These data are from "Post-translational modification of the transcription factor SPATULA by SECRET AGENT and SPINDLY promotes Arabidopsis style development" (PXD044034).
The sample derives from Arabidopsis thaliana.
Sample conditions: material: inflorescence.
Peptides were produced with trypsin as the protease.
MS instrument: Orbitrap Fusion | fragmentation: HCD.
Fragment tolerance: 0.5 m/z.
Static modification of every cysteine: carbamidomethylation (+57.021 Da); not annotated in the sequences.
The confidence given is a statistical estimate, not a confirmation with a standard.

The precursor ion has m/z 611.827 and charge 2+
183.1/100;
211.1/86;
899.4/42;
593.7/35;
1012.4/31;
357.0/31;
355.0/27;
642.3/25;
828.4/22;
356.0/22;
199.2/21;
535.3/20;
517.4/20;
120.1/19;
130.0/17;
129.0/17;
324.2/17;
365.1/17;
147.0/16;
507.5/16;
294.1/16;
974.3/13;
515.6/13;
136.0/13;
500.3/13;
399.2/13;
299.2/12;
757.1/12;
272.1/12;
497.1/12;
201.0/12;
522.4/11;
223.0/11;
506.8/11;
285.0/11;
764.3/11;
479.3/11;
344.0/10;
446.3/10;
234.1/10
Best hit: PLIAADGGYAFK
Est. probability: 99%
Mods: none; Chemical formula: C58H87N13O16; Monoisotopic mass: 1221.6394 Da; Share of listed intensity explained: 54%; Cleavages seen: 7 of 11; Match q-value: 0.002; Protein's organism: Escherichia coli; Neutral mass: 1221.639 Da
Annotated peaks:
183.1/100 a2;
211.1/86 b2;
899.4/42 y9;
593.7/35 none;
1012.4/31 y10;
357.0/31 none;
355.0/27 none;
642.3/25 y6;
828.4/22 y8;
356.0/22 none;
199.2/21 none;
535.3/20 none;
517.4/20 none;
120.1/19 immonium F;
130.0/17 y1-NH3;
129.0/17 y1-H2O;
324.2/17 b3;
365.1/17 y3;
147.0/16 y1;
507.5/16 none;
294.1/16 y2;
974.3/13 none;
515.6/13 none;
136.0/13 immonium Y;
500.3/13 none;
399.2/13 none;
299.2/12 none;
757.1/12 none;
272.1/12 none;
497.1/12 none;
201.0/12 none;
522.4/11 none;
223.0/11 none;
506.8/11 y10^2;
285.0/11 none;
764.3/11 none;
479.3/11 none;
344.0/10 none;
446.3/10 none;
234.1/10 none